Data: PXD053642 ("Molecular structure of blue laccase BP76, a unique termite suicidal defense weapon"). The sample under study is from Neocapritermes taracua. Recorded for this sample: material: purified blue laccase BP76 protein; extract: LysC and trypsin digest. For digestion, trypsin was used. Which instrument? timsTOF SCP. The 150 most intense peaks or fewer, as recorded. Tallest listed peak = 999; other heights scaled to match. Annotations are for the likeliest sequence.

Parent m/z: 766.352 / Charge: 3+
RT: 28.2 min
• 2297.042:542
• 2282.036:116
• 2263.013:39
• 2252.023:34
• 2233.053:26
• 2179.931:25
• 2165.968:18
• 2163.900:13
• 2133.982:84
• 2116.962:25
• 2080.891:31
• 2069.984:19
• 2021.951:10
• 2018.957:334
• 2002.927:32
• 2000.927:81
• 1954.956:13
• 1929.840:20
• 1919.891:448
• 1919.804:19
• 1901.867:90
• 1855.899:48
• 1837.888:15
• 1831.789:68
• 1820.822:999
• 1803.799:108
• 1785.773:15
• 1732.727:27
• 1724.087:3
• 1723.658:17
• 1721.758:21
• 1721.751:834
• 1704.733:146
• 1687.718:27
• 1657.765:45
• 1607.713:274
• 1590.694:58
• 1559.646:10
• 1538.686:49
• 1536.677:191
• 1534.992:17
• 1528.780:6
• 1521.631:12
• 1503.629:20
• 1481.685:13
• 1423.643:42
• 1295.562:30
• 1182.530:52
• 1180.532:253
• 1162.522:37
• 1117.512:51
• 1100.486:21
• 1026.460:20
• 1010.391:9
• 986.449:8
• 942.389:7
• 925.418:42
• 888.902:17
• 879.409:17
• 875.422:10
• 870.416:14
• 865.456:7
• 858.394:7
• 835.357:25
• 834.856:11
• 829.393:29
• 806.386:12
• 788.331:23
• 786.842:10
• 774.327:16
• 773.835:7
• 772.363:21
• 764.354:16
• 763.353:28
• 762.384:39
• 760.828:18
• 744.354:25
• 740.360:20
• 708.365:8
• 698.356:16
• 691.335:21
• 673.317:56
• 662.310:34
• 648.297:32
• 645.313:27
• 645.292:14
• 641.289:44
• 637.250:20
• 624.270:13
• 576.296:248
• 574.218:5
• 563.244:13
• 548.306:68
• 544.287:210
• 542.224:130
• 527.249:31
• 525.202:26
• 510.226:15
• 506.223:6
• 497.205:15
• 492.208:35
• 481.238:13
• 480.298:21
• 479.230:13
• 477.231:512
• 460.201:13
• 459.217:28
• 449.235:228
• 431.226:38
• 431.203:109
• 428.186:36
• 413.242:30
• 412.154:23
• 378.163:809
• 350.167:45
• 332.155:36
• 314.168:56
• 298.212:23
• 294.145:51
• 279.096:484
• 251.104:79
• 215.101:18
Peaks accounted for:
294.145,y2+
431.203,y3+
544.287,y4+
925.418,y6+
1026.460,y7+
1180.532,y9+
1536.677,y12+
1607.713,y13+
1721.758,y14+
1820.822,y15+
1919.891,y16+
2018.957,y17+
2133.982,y18+
279.096,b2+
378.163,b3+
477.231,b4+
576.296,b5+
875.422,b8+
1117.512,b10+
698.356,y5-CH4SO+
1162.522,y9-H2O+
1590.694,y13-NH3+
1657.765,y14-CH4SO+
1704.733,y14-NH3+
1803.799,y15-NH3+
1855.899,y16-CH4SO+
1901.867,y16-H2O+
1954.956,y17-CH4SO+
2000.927,y17-H2O+
2069.984,y18-CH4SO+
2116.962,y18-NH3+
459.217,b4-H2O+
673.317,b6-NH3+
744.354,b7-NH3+
858.394,b8-NH3+
986.449,b9-NH3+
1100.486,b10-NH3+
251.104,a2+
350.167,a3+
449.235,a4+
548.306,a5+
2297.042,prec+
215.101,internal DV
298.212,internal VVV
314.168,internal DVV
332.155,internal W(diox)I
428.186,internal NANQ
Suggested sequence: YDVVVNANQNPGTYW(diox)IHM(ox)K
Confidence: 0.85
Lower-ranked matches: none found
PTMs: dioxidation on W15 and oxidation on M18 | Formula: C102H149N27O32S | Calculated mass: 2296.0583 Da | Share of listed intensity explained: 73% | Backbone bonds with an ion: 14 of 18 | Protein: Laccase BP76 (A0A0S3AND7) | Residues: 332-350 | Precursor neutral mass: 2296.034 Da